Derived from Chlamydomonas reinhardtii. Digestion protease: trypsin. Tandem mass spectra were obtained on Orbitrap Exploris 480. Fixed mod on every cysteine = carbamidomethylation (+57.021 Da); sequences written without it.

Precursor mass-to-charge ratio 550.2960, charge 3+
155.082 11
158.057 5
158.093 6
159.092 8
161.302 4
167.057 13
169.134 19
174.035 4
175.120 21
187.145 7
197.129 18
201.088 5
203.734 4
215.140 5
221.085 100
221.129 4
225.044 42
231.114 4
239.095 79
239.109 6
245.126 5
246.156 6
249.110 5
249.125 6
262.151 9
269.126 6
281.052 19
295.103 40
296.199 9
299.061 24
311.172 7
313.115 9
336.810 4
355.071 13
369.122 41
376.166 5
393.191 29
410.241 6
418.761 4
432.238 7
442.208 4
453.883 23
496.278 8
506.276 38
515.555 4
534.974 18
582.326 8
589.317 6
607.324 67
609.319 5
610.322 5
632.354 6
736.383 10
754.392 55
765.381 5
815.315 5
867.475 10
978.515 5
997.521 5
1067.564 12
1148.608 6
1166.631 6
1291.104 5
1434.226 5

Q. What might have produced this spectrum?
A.
1. ATNPVVAEIFTLMSR: 0.99

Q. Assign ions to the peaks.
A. 155.08 = b2-H2O, 158.09 = y1-NH3, 175.12 = y1, 245.13 = y2-NH3, 262.15 = y2, 269.13 = b3-H2O, 296.20 = internal PVV, 311.17 = internal NPV, 376.17 = y3-NH3, 393.19 = y3, 410.24 = internal NPVV, 496.28 = internal PVVAE, 506.28 = y4, 582.33 = b6, 589.32 = y5-H2O, 607.32 = y5, 736.38 = y6-H2O, 754.39 = y6, 765.38 = b8-NH3, 867.48 = y7, 978.52 = y8-H2O, 1067.56 = y9, 1148.61 = y10-H2O, 1166.63 = y10

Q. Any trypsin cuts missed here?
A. No site was missed.

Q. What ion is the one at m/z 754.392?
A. m/z 754.392 corresponds to y6, i.e. the last 6 residues (FTLMSR), charge 1+.